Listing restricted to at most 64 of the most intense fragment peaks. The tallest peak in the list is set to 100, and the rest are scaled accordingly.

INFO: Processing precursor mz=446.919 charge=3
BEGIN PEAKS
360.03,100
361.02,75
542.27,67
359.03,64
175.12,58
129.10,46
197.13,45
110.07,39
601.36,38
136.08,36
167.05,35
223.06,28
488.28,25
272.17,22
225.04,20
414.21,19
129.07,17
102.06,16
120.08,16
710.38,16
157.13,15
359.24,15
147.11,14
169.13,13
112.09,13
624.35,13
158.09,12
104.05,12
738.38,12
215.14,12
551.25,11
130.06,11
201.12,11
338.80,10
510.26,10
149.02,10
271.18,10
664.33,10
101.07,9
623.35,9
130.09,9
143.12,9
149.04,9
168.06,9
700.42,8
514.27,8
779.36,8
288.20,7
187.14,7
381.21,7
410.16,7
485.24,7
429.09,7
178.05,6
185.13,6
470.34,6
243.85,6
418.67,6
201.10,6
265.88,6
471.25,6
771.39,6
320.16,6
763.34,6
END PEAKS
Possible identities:
  RAADAGPVIEALR, 99%
Calculated mass: 1337.7415 Da
Backbone bonds with an ion: 9 of 12
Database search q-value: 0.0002
Source protein: N5-carboxyaminoimidazole ribonucleotide synthase (purK, A0A0K2GJ53)
Protein's organism: Nitrospira moscoviensis
Precursor neutral mass: 1337.735 Da
Assigned peaks:
542.27 → b6
175.12 → y1
601.36 → y5
488.28 → y4
414.21 → b4
102.06 → imm. E
359.24 → y3
112.09 → imm. R-NH3
158.09 → y1-NH3
738.38 → b8
271.18 → y2-NH3
700.42 → y6
514.27 → a6
288.20 → y2
485.24 → b5
471.25 → y4-NH3
320.16 → b7++

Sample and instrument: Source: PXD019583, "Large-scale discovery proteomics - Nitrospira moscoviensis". Taxon: Nitrospira moscoviensis. Sample details: run type: fraction series; strain: M-1; genome: NZ_CP011801.1; material: cells; medium: NOB mineral salts medium with nitrite; setting: membrane bioreactor, steady state; extract: soluble protein fraction, high pH reversed-phase fractionated; fraction: high pH fraction 3. The digest was prepared with trypsin. Spectra were acquired on Q Exactive.